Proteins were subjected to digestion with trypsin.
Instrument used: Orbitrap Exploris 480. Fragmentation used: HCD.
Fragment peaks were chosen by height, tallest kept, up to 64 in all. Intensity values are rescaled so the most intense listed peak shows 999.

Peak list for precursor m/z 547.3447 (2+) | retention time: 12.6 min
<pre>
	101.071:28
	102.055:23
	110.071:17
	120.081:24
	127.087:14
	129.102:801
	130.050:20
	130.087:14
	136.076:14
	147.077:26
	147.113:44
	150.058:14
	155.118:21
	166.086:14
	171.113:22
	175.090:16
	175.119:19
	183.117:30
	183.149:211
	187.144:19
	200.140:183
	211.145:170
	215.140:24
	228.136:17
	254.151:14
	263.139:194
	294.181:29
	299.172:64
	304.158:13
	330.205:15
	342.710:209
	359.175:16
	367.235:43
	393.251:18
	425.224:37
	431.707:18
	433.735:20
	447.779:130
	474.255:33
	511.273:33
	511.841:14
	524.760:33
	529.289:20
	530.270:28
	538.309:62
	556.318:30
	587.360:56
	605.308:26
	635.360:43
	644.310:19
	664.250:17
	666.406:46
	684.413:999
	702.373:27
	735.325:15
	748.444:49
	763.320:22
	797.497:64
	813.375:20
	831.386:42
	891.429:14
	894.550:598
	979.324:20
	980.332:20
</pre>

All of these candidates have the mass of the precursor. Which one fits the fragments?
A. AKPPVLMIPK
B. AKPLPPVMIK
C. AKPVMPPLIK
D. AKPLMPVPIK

Option B. Compare the matched b and y ions: 5 for A, 9 for B, 5 for C and 7 for D.

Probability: 0.99
Identified fragments: y1-H2O 129.10; y1-NH3 130.09; y1 147.11; PL-CO internal 183.15; b2 200.14; PL internal 211.15; y5^2 294.18; y6^2 342.71; b4-NH3 393.25; PPVM internal 425.22; y8^2 447.78; PPVMI internal 538.31; y5 587.36; PLPPVM internal 635.36; y6 684.41; y7 797.50; y8 894.55